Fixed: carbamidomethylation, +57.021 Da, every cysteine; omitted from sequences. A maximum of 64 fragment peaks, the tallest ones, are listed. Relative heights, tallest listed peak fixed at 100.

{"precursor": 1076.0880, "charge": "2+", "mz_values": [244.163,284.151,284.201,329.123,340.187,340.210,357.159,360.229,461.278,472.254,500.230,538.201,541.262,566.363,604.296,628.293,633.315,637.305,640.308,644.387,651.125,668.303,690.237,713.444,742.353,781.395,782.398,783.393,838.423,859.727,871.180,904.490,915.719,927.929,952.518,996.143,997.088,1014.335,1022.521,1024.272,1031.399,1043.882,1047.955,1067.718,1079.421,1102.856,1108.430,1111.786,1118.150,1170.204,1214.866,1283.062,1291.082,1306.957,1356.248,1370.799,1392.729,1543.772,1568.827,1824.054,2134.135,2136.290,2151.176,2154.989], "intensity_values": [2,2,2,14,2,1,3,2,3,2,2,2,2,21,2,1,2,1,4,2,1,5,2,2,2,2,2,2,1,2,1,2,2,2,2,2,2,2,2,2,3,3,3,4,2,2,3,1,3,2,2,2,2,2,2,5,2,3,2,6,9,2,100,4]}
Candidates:
1) CPAPELLGGPSVFLFPPKPK (strong)
Mods: only the fixed ones | Mass error: +0.8 ppm | Bond coverage: 7 of 19 | Observed mass: 2150.161 Da | Order taken from the database: C1-A3, P4-L6, G9-L14, P16-K18, P19-K20
Fragment annotation:
244.163  y2
329.123  b3
566.363  y5
640.308  a6
668.303  b6
713.444  y6
781.395  b7
838.423  b8
1370.799  y13
2151.176  precursor

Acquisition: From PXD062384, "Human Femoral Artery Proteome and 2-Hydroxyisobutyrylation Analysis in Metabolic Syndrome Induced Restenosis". The sample derives from Homo sapiens. For digestion, trypsin was used. Acquisition instrument: timsTOF Pro. Processing: isotope clusters collapsed and converted to charge 1; other peaks left as measured.